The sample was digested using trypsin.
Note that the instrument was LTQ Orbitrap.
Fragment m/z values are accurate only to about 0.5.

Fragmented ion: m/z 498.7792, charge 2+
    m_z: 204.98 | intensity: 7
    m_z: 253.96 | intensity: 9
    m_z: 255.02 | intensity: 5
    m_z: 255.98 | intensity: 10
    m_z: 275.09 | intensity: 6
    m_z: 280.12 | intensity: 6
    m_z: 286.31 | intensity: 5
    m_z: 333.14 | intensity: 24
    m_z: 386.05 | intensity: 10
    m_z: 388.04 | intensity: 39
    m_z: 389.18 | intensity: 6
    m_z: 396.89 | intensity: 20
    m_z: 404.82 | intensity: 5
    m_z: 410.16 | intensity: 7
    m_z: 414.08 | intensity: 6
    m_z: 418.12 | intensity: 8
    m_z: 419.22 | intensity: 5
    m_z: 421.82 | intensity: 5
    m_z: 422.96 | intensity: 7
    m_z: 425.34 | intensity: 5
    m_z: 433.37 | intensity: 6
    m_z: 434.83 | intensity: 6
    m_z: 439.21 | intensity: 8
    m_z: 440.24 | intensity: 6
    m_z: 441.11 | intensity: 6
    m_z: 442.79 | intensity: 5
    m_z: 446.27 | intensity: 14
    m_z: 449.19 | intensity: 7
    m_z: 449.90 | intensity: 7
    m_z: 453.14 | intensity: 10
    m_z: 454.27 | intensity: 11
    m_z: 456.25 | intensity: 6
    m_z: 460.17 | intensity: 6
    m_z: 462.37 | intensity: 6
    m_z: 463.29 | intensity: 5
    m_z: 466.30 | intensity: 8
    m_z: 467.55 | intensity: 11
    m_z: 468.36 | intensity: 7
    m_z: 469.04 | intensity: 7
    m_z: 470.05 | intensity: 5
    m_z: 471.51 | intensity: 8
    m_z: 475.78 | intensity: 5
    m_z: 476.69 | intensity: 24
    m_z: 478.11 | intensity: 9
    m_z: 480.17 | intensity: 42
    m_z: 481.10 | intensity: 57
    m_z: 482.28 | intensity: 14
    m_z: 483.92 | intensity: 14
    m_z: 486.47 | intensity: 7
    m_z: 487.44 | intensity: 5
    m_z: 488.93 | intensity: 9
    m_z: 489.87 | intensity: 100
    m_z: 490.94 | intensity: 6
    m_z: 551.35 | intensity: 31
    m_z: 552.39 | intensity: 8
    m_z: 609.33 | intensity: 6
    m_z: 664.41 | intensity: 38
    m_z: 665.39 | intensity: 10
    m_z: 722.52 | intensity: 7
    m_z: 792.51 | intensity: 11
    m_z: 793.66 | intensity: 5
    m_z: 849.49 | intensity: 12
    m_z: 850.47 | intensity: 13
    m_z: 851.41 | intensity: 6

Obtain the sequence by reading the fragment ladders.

The precursor is at m/z 498.7792, its charge is 2+, and its neutral mass is 995.544 Da.

From the C-terminus, the y series, with water plus one proton (19.018) as its origin:
y2 275.09: +256.07 = tentatively K/Q + K/Q
y4 551.35: +276.26 = tentatively E + F, or E + M(+15.99), or L/I + Y, order unknown
y5 664.41: +113.06 = L/I
y6 792.51: +128.10 = K/Q
y7 849.49: +56.98 = G
Between the last y ion and the whole peptide (MH+): 147.06 = F

Series: b; read from: N-terminus; start: a proton (1.007):
b(n) 333.14: +332.13 = a gap of unknown composition
b(n) 446.27: +113.13 = L/I
b(n) 609.33: +163.06 = Y
b(n) 722.52: +113.19 = L/I
b(n) 850.47: +127.95 = K/Q
Subtracting water and the last b ion from MH+: 128.07 = K/Q

Match = FGQLYLQK, mass (calc.) = 995.544 Da. The masses do not tell L from I or K from Q, so that choice is not read from the ladders.

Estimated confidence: high, 99%
Annotation: 275.09 = y_2+, 333.14 = b_3+, 396.89 = y_6++, 446.27 = b_4+, 489.87 = precursor-H2O++, 551.35 = y_4+, 552.39 = y_4+ M+1, 609.33 = b_5+, 664.41 = y_5+, 665.39 = y_5+ M+1, 722.52 = b_6+, 792.51 = y_6+, 793.66 = y_6+ M+1, 849.49 = y_7+, 850.47 = b_7+, 851.41 = b_7+ M+1